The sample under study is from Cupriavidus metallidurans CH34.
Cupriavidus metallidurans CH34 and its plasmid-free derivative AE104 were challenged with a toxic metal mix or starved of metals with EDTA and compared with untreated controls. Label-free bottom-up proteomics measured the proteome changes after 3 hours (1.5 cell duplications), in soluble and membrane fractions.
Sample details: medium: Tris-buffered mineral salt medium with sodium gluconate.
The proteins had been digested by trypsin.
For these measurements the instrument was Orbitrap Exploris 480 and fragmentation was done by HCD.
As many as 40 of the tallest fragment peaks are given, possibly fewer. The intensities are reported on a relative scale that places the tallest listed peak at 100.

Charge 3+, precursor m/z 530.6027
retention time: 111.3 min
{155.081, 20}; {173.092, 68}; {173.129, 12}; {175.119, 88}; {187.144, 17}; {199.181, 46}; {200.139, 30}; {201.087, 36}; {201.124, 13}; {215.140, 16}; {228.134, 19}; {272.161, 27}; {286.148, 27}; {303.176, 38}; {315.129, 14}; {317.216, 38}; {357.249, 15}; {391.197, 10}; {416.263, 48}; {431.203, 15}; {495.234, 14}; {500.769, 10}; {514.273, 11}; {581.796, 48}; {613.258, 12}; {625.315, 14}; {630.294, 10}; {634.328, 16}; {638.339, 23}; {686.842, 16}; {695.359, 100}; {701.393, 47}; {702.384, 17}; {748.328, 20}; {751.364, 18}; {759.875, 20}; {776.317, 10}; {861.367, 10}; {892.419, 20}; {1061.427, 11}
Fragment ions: -
Assignment: unassigned
Observed mass: 1588.786 Da